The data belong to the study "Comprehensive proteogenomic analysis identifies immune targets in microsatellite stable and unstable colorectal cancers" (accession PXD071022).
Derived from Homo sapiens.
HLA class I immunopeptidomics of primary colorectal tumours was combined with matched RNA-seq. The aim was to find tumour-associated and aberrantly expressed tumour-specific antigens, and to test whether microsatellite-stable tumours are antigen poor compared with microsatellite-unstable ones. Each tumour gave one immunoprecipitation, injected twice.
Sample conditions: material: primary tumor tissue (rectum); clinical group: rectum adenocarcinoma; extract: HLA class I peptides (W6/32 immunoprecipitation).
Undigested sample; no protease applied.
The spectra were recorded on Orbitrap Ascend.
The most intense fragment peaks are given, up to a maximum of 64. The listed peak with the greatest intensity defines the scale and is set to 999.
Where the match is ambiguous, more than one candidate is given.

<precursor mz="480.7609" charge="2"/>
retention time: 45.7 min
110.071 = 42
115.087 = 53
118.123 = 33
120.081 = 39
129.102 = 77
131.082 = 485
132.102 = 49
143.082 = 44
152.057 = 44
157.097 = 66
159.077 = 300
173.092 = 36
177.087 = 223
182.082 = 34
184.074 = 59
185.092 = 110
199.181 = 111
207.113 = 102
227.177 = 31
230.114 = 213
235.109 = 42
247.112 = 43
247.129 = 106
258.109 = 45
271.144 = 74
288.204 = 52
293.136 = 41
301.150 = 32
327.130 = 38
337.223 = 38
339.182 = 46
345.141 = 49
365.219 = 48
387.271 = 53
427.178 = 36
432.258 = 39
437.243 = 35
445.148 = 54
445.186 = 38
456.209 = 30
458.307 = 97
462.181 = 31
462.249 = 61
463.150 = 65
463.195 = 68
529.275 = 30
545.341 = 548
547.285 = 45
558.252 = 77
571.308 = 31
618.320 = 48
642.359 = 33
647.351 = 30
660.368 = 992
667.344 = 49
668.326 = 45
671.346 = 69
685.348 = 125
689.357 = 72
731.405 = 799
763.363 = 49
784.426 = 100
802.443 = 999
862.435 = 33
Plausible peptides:
1) SAAADSAVRL (confidence 99%)
Molecular formula: C39H69N13O15; Explained intensity: 66%; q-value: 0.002; Taxon: Homo sapiens; Neutral mass: 959.507 Da
Fragment annotation: {"115.087": "int AA-CO", "131.082": "a2", "132.102": "y1", "143.082": "int AA", "159.077": "b2", "230.114": "b3", "258.109": "int AAD", "288.204": "y2", "301.150": "b4", "345.141": "int AADS", "387.271": "y3", "437.243": "y9^2", "458.307": "y4", "545.341": "y5", "642.359": "y6-H2O", "660.368": "y6", "731.405": "y7", "784.426": "y8-H2O", "802.443": "y8"}